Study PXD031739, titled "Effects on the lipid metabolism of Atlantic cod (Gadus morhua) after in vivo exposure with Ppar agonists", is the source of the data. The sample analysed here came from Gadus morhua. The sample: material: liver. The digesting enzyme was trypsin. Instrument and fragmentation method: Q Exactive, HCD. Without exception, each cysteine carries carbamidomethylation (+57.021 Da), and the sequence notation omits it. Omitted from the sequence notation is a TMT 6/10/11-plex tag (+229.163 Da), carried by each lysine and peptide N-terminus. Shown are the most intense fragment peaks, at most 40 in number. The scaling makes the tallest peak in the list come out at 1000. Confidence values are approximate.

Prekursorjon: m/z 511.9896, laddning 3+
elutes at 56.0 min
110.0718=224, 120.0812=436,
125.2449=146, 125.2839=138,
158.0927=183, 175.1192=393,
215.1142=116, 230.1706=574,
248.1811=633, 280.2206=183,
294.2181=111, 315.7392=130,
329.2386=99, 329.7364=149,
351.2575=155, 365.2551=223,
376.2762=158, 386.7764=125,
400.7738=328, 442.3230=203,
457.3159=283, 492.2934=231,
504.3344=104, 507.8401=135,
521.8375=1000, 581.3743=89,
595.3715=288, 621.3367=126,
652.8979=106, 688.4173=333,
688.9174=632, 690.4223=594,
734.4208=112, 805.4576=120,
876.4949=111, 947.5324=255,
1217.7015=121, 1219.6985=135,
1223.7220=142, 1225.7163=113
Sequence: KAAALEFLGR
Assignment confidence: 99%
Modifications: only the fixed ones
Elemental formula: C65[13C]8H122N16[15N]2O17
Calculated mass: 1532.9444 Da
Bonds covered: 8 of 9
Source protein: Stress-induced-phosphoprotein 1 (stip1, A0A8C5AZP9)
Location: 80-89
Fragment annotation: 521.8375 b6^2+; 230.1706 tag ion; 120.0812 imm. F; 175.1192 y1; 400.7738 b4^2+; 595.3715 b7^2+; 457.3159 b5^2+; 947.5324 y9; 492.2934 y4; 365.2551 b3^2+; 158.0927 y1-NH3; 329.7364 b2^2+; 621.3367 y5; 805.4576 y7; 215.1142 y2-NH3; 734.4208 y6; 876.4949 y8; 294.2181 b1^2+